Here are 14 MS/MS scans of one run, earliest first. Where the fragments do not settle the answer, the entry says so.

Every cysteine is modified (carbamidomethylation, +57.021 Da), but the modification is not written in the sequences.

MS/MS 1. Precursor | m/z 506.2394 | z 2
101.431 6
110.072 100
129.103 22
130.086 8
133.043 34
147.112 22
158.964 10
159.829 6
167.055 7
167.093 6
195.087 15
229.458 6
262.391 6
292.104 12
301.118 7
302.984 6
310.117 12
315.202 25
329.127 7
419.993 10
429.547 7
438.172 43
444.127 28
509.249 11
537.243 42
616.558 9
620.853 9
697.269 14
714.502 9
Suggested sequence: HGDQVCPAK
Match probability: 99%
Runners-up: n/a
Error: +3.8 ppm; Bonds covered: 6 of 8; Precursor neutral mass: 1010.464 Da; Order not fixed by the main ion series: H1-G2, P7-A8
Peak annotations: y1 147.112, y3 315.202, b2 195.087, b3 310.117, b4 438.172, b5 537.243, b6 697.269, y1-H2O 129.103, y1-NH3 130.086, b3-H2O 292.104, a2 167.093, a5 509.249, internal CPA 329.127, imm. H 110.072, imm. C(cam) 133.043

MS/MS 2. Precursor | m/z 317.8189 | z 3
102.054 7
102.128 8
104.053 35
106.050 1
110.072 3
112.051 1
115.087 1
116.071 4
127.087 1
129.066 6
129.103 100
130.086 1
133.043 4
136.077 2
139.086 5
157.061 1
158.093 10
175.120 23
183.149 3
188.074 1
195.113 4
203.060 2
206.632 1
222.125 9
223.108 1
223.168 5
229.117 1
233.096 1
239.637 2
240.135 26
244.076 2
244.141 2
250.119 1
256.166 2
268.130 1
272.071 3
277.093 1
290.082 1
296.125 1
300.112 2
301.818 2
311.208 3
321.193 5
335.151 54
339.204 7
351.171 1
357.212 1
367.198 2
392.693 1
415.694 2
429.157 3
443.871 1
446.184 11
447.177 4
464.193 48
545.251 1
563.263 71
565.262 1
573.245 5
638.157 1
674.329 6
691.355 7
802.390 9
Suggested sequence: MEKVECR
Match probability: 99%
Runners-up: n/a
Error: +3.7 ppm; Bonds covered: 5 of 6; Precursor neutral mass: 950.435 Da; Order not fixed by the main ion series: M1-E2
Peak annotations: y1 175.120, y2 335.151, y3 464.193, y4 563.263, y5 691.355, y1-NH3 158.093, y3-H2O 446.184, y4-H2O 545.251, y5-NH3 674.329, y6-H2O 802.390, a2 233.096, internal VE 229.117, internal EC-H2O 272.071, internal EC 290.082, internal EKV-H2O 339.204, internal EKV 357.212, imm. E 102.054, imm. M 104.053, imm. C(cam) 133.043

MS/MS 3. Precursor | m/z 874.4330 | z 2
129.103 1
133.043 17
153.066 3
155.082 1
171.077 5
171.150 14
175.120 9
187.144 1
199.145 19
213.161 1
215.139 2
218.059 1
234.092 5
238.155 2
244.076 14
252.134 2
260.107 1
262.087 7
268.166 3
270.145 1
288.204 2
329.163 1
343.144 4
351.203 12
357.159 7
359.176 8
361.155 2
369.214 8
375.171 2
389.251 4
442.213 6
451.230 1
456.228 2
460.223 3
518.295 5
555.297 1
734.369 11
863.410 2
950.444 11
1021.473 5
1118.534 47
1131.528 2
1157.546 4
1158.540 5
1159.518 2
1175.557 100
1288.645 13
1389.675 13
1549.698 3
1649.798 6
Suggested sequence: VVCTIGPASESEETLR
Match probability: 99%
Runners-up: n/a
Error: +3.2 ppm; Bonds covered: 13 of 15; Protein: Pyruvate kinase (pyk, A0AAE6M8U2); Precursor neutral mass: 1746.851 Da; Order not fixed by the main ion series: S11-E12
Peak annotations: y1 175.120, y2 288.204, y3 389.251, y4 518.295, y6 734.369, y7 863.410, y8 950.444, y9 1021.473, y10 1118.534, y11 1175.557, y12 1288.645, b2 199.145, b3 359.176, b4 460.223, y11-H2O 1157.546, y11-NH3 1158.540, b4-H2O 442.213, b5-H2O 555.297, a2 171.150, internal GP 155.082, internal TI-CO 187.144, internal TI 215.139, internal CT-CO 234.092, internal CT-H2O 244.076, internal VC 260.107, internal CT 262.087, internal IGP 268.166, internal VCT-H2O 343.144, internal CTI-H2O 357.159, internal VCT 361.155, internal TIGP 369.214, internal CTI 375.171, imm. C(cam) 133.043

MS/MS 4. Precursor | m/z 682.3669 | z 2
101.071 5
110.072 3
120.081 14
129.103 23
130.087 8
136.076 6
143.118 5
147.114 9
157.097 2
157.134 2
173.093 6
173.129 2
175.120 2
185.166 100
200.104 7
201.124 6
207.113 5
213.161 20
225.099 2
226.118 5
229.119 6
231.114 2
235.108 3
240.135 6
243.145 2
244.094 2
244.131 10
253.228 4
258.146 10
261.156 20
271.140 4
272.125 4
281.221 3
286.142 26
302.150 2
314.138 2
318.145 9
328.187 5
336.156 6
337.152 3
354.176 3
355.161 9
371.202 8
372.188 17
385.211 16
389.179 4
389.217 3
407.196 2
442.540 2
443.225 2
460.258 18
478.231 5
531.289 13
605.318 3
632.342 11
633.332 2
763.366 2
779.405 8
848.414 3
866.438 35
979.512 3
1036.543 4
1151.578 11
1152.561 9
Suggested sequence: VIDGISFTAAQNK
Match probability: 99%
Runners-up: n/a
Error: +3.6 ppm; Bonds covered: 11 of 12; Protein: ABC transporter ATP-binding protein (FUT82_03055, A0A0B7GZ12); Precursor neutral mass: 1362.719 Da; Order not fixed by the main ion series: V1-I2
Peak annotations: y1 147.114, y2 261.156, y3 389.217, y4 460.258, y5 531.289, y6 632.342, y7 779.405, y8 866.438, y9 979.512, y10 1036.543, y11 1151.578, b2 213.161, b3 328.187, b4 385.211, y1-H2O 129.103, y1-NH3 130.087, y2-H2O 243.145, y2-NH3 244.131, y3-H2O 371.202, y3-NH3 372.188, y4-NH3 443.225, y8-H2O 848.414, a2 185.166, internal TA 173.093, internal IS-CO 173.129, internal AQ 200.104, internal IS 201.124, internal SF-CO 207.113, internal ID 229.119, internal SF 235.108, internal GIS-H2O 240.135, internal GIS 258.146, internal AAQ 271.140, internal IDG 286.142, internal SFT-H2O 318.145, internal SFT 336.156, internal SFTA 407.196, imm. Q 101.071, imm. F 120.081

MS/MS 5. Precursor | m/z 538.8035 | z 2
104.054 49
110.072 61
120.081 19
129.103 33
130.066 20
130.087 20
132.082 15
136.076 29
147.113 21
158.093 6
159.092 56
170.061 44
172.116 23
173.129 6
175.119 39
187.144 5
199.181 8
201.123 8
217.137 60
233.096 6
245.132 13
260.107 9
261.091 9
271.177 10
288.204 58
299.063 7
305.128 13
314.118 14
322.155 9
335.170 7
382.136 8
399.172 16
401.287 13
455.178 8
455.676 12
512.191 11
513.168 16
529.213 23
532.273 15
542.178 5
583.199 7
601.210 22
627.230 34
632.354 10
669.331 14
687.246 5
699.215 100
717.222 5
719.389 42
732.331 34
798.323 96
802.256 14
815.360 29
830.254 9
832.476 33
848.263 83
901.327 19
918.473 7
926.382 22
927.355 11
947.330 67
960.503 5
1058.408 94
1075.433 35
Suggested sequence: MLLSACILR
Match probability: 99%
Runners-up: n/a
Error: +3.9 ppm; Bonds covered: 6 of 8; Protein: NAD kinase (ppnK, A0A0B7GUI0); Precursor neutral mass: 1075.592 Da; Order not fixed by the main ion series: M1-L2, A5-C6
Peak annotations: y1 175.119, y2 288.204, y3 401.287, y5 632.354, y6 719.389, y7 832.476, b2 245.132, y1-NH3 158.093, y2-NH3 271.177, a2 217.137, imm. M 104.054

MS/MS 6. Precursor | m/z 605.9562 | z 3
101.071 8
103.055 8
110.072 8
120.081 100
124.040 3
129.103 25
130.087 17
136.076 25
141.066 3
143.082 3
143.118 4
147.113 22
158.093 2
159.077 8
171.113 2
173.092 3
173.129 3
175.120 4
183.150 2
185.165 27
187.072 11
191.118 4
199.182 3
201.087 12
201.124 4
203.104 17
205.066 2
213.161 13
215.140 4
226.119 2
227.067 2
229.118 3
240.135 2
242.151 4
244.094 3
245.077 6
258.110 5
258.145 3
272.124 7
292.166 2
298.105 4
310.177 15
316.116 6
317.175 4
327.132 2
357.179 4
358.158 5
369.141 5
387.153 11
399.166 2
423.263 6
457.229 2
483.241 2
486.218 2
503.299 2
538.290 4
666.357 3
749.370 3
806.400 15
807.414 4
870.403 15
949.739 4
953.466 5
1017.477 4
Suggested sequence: VLEDAAEAFGM[+15.9949]QDLYK
Match probability: 99%
Runners-up: n/a
Error: +3.9 ppm; Bonds covered: 9 of 15; Precursor neutral mass: 1814.847 Da; Order not fixed by the main ion series: V1-L2, E3-D4, A5-A8, G10-M11
Peak annotations: y1 147.113, y2 310.177, y3 423.263, y4 538.290, y5 666.357, y7 870.403, y8 1017.477, b2 213.161, b4 457.229, y1-H2O 129.103, y1-NH3 130.087, y2-H2O 292.166, a2 185.165, internal AA 143.082, internal DA-CO 159.077, internal AE-CO 173.092, internal DA 187.072, internal AE 201.087, internal DL-CO 201.124, internal GM[+15.9949] 205.066, internal ED-H2O 227.067, internal DL 229.118, internal QD 244.094, internal ED 245.077, internal DAA 258.110, internal AAE 272.124, internal EDA-H2O 298.105, internal EDA 316.116, internal QDL 357.179, internal EDAA 387.153, imm. Q 101.071, imm. F 120.081, imm. Y 136.076

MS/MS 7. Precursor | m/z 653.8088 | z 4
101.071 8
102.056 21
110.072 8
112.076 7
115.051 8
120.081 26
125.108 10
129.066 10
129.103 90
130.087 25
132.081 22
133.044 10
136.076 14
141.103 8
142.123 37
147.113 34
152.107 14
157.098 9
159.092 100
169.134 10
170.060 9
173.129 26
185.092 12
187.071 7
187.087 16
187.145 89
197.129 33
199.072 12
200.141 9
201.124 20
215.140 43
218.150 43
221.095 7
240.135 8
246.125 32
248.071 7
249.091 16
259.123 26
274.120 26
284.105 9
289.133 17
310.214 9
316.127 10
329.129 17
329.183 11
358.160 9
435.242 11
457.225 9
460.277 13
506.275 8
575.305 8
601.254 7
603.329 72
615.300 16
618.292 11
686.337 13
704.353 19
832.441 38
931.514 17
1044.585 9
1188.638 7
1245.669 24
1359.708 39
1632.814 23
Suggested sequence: M[+15.9949]TAGETWESCIKEIEDLPACKK
Match probability: 60%
Runners-up: n/a
Precursor neutral mass: 2611.206 Da
Peak annotations: y1 147.113, y3 435.242, y4 506.275, y5 603.329, b2 249.091, y1-H2O 129.103, y1-NH3 130.087, b2-CH4SO 185.092, a2 221.095, internal PAC 329.129, internal IED 358.160, internal PACK 457.225, imm. E 102.056, imm. C(cam) 133.044, imm. W 159.092
Another precursor seems to contribute: LTLSWNGGSLVKEDLEAK/3 at m/z 654.02, with b2 215.140, y2 218.150, y4 460.277, y5 575.305, y7 832.441, y8 931.514, y12 1245.669, y13 1359.708

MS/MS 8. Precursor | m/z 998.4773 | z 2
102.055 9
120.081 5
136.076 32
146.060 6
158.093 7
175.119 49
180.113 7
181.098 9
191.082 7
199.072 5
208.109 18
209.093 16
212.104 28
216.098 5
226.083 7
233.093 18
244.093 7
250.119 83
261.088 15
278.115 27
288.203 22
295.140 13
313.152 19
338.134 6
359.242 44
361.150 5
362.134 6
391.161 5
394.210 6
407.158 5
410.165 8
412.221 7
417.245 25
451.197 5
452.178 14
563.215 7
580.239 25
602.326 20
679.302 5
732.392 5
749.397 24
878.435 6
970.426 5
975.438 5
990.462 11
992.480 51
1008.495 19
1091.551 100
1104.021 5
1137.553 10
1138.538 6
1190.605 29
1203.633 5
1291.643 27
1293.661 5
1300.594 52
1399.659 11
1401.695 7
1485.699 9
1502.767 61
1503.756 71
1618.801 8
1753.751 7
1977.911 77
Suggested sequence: NYTDPNTVVNEFGADALR
Match probability: 99%
Runners-up: n/a
Error: +3.3 ppm; Bonds covered: 12 of 17; Protein: Isoleucine--tRNA ligase (ileS, A0AAE6ITW3); Precursor neutral mass: 1994.940 Da; Order not fixed by the main ion series: N1-Y2, T3-D4, P5-N6, G13-D15
Peak annotations: y1 175.119, y2 288.203, y3 359.242, y6 602.326, y7 749.397, y8 878.435, y9 992.480, y10 1091.551, y11 1190.605, y12 1291.643, y14 1502.767, b2 278.115, y1-NH3 158.093, y9-NH3 975.438, b2-NH3 261.088, b3-H2O 361.150, b3-NH3 362.134, a2 250.119, internal PN 212.104, internal NT 216.098, internal NE-H2O 226.083, internal NE 244.093, internal PNT-H2O 295.140, internal PNT 313.152, internal NEF 391.161, internal PNTV 412.221, imm. E 102.055, imm. F 120.081, imm. Y 136.076

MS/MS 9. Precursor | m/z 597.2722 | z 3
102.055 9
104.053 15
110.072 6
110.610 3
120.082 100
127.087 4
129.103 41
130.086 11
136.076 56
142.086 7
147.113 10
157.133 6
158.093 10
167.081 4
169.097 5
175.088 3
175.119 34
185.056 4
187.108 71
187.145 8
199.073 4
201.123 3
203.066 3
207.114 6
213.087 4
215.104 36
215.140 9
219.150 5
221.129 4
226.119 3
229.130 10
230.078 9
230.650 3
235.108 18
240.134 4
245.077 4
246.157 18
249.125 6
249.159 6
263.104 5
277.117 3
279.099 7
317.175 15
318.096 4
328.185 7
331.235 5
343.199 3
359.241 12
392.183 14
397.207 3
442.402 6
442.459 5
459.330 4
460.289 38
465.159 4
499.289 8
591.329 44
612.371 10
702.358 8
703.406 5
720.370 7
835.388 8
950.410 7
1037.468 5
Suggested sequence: DVIYDFSDDEMTLAR
Match probability: 99%
Runners-up: n/a
Error: +4.0 ppm; Bonds covered: 11 of 14; Protein: Aminopeptidase (FUT82_05880, A0A0B7GV72); Precursor neutral mass: 1788.795 Da; Order not fixed by the main ion series: D1-V2, Y4-F6
Peak annotations: y1 175.119, y2 246.157, y3 359.241, y4 460.289, y4^2 230.650, y5 591.329, y6 720.370, y7 835.388, y8 950.410, y9 1037.468, b2 215.104, b3 328.185, y1-NH3 158.093, y2-NH3 229.130, y6-H2O 702.358, a2 187.108, internal SD-H2O 185.056, internal TL-CO 187.145, internal SD 203.066, internal FS-CO 207.114, internal TL 215.140, internal FS 235.108, internal DE 245.077, internal DF 263.104, internal YD 279.099, internal SDD 318.096, internal IYD 392.183, internal DFSD 465.159, imm. E 102.055, imm. M 104.053, imm. F 120.082, imm. Y 136.076
Another precursor seems to contribute: GVDKVIIAGGDVDTFEEAIKALK/4 at m/z 597.83, with y1 147.113, y3 331.235, y4 459.330, b5 499.289, b6 612.371

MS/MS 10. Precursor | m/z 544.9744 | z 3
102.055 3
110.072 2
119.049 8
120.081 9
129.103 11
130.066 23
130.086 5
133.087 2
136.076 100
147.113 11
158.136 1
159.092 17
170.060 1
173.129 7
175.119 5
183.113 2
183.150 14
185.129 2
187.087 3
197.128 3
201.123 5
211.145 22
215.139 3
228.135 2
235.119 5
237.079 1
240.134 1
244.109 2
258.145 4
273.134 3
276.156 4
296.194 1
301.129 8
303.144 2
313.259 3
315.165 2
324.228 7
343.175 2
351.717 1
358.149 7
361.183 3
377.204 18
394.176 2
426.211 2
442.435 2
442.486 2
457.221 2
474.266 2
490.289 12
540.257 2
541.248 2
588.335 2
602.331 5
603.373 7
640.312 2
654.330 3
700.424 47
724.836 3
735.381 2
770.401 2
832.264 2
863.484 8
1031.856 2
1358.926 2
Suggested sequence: LSLNWGVYPLLTEK
Match probability: 99%
Runners-up: n/a
Error: +5.6 ppm; Bonds covered: 8 of 13; Protein: Pyruvate kinase (pyk, A0AAE6M8U2); Precursor neutral mass: 1631.901 Da; Order not fixed by the main ion series: L1-S2, L3-V7
Peak annotations: y1 147.113, y2 276.156, y3 377.204, y4 490.289, y5 603.373, y6 700.424, y7 863.484, b2 201.123, y1-H2O 129.103, y1-NH3 130.086, y2-H2O 258.145, y2-NH3^2 130.066, b2-H2O 183.113, b3-H2O 296.194, b6-NH3 654.330, a2 173.129, internal PL-CO 183.150, internal LT-H2O 197.128, internal PL 211.145, internal LT 215.139, internal LN 228.135, internal WG 244.109, internal NW-CO 273.134, internal NW 301.129, internal SLN 315.165, internal PLL 324.228, internal WGV 343.175, internal NWG 358.149, internal NWGV 457.221, imm. E 102.055, imm. Y 136.076, imm. W 159.092

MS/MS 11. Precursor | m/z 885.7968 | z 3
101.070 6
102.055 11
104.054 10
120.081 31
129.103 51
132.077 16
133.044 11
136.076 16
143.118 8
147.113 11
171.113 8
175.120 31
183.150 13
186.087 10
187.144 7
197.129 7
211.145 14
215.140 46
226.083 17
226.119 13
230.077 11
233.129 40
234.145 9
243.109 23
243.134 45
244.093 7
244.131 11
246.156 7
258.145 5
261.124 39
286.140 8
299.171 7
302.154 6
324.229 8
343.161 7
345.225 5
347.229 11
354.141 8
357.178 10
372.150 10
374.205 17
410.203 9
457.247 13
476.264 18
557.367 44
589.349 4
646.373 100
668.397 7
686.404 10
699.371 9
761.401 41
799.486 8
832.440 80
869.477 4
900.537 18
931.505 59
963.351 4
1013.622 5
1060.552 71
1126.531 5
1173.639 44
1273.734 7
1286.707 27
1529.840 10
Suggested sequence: IENQEGLDNIDKILEVADGIMVAR
Match probability: 99%
Runners-up: n/a
Error: +3.8 ppm; Bonds covered: 15 of 23; Protein: Pyruvate kinase (pyk, A0AAE6M8U2); Precursor neutral mass: 2654.369 Da; Order not fixed by the main ion series: I1-E2, Q4-I10, D11-K12
Peak annotations: y1 175.120, y2 246.156, y3 345.225, y4 476.264, y5 589.349, y6 646.373, y7 761.401, y8 832.440, y9 931.505, y10 1060.552, y11 1173.639, y12 1286.707, y14 1529.840, b2 243.134, b3 357.178, b10 1126.531, y9-H2O^2 457.247, a2 215.140, internal GL-CO 143.118, internal GL 171.113, internal EN-H2O 226.083, internal DN 230.077, internal NQ 243.109, internal EN 244.093, internal DK 244.131, internal GLD 286.140, internal GIM 302.154, internal LDN 343.161, internal ENQ-H2O 354.141, internal ENQ 372.150, imm. Q 101.070, imm. E 102.055, imm. M 104.054

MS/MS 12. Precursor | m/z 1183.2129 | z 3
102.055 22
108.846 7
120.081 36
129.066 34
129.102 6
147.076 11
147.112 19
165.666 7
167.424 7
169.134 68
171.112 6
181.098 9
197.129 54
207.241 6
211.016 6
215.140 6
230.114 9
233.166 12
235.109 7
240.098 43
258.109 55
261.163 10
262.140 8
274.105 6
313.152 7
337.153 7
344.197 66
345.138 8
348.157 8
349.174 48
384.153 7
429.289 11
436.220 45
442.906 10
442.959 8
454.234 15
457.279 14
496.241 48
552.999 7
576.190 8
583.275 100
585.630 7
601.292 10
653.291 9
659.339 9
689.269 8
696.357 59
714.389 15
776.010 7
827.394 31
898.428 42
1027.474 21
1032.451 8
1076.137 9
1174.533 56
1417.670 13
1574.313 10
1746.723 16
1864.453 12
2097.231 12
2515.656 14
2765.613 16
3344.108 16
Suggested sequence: EQPVFISDSGDNPTAGATGDATELFEAMLSFSDK
Match probability: 90%
Runners-up: n/a
Error: +5.2 ppm; Bonds covered: 14 of 33; Precursor neutral mass: 3546.617 Da; Order not fixed by the main ion series: E1-Q2, P3-V4, S7-L24
Peak annotations: y1 147.112, y2 262.140, y3 349.174, y4 496.241, y5 583.275, y6 696.357, y7 827.394, y8 898.428, y9 1027.474, y10 1174.533, b2 258.109, b4 454.234, b5 601.292, b6 714.389, y1-H2O 129.102, b2-H2O 240.098, b3-H2O 337.153, b4-H2O 436.220, a1 102.055, a2 230.114, internal AG 129.066, internal PV-CO 169.134, internal PV 197.129, internal SF 235.109, internal TGD 274.105, internal NPT 313.152, internal PVF 344.197, internal ATGD 345.138, internal FEA 348.157, internal GDNP 384.153, internal PVFI 457.279, internal PVFISD 659.339, imm. F 120.081

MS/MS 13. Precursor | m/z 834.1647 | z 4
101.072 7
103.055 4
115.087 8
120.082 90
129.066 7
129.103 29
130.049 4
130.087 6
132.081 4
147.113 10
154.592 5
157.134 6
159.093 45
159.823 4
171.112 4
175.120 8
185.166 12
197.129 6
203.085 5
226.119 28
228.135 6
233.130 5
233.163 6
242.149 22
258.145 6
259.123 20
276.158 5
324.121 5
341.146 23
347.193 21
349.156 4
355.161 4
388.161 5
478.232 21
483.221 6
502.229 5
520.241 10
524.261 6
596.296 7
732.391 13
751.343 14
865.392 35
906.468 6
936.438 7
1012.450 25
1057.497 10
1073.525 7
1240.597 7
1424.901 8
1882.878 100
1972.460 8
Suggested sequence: VIKEDFPQDPQEQLWGAIGAVFNSWMAEK
Match probability: 90%
Runners-up: n/a
Error: +3.6 ppm; Bonds covered: 8 of 28; Protein: Pyruvate, phosphate dikinase (ppdK, A0A0B7GVS2); Precursor neutral mass: 3332.630 Da; Order not fixed by the main ion series: V1-F6, P7-V21, S24-W25
Peak annotations: y1 147.113, y2 276.158, y3 347.193, y4 478.232, y6 751.343, y7 865.392, y8 1012.450, b6 732.391, y1-H2O 129.103, y1-NH3 130.087, y2-H2O 258.145, a2 185.166, internal GA 129.066, internal IG 171.112, internal MA 203.085, internal PQ 226.119, internal GAV 228.135, internal QL 242.149, internal PQD 341.146, internal PQE 355.161, internal NSW 388.161, internal PQEQ 483.221, internal KEDF 520.241, imm. Q 101.072, imm. F 120.082, imm. W 159.093

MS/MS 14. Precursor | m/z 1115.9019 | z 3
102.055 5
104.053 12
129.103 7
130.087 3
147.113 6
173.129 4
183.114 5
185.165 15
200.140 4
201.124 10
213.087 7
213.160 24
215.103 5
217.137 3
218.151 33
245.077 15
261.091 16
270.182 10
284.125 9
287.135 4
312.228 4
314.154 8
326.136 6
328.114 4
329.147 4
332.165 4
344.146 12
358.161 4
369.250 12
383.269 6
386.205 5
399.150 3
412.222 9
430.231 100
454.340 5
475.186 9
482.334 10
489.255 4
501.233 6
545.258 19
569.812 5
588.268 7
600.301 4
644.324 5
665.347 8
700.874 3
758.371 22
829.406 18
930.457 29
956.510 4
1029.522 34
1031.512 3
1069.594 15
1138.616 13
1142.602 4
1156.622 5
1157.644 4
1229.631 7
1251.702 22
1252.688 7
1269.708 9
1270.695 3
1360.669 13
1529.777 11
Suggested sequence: VLVGISGSENLSLMEVDEIMSIVTANVDPDAK
Match probability: 99%
Runners-up: n/a
Error: +3.2 ppm; Bonds covered: 21 of 31; Protein: Cell division protein FtsZ (ftsZ, A0A0B7GQU0); Precursor neutral mass: 3344.684 Da; Order not fixed by the main ion series: V1-L2, S6-N10, M14-E15, V16-I19, P29-D30
Peak annotations: y1 147.113, y2 218.151, y4 430.231, y5 545.258, y6 644.324, y7 758.371, y8 829.406, y9 930.457, y10 1029.522, y11 1142.602, y12 1229.631, y13 1360.669, b2 213.160, b3 312.228, b4 369.250, b5 482.334, b10 956.510, b11 1069.594, b12 1156.622, b13 1269.708, b15 1529.777, y1-H2O 129.103, y1-NH3 130.087, y2-H2O 200.140, y2-NH3 201.124, y4-H2O 412.222, y6-NH3^2 314.154, b12-H2O 1138.616, b13-H2O 1251.702, b13-NH3 1252.688, a2 185.165, a5 454.340, internal DP 213.087, internal VD 215.103, internal DE 245.077, internal ME 261.091, internal LVG 270.182, internal PDA 284.125, internal TAN 287.135, internal EVD-H2O 326.136, internal DPD 328.114, internal NVD 329.147, internal SLM 332.165, internal EVD 344.146, internal DEI 358.161, internal LVGI 383.269, internal VTAN 386.205, internal DPDA 399.150, internal MEVD 475.186, imm. E 102.055, imm. M 104.053

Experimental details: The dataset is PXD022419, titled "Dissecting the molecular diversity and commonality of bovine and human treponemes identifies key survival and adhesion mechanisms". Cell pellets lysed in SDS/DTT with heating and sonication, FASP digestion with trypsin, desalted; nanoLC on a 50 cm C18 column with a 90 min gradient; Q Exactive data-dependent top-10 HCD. The sample: material: cell pellet. Enzyme: trypsin. Instrument for these spectra: Q Exactive.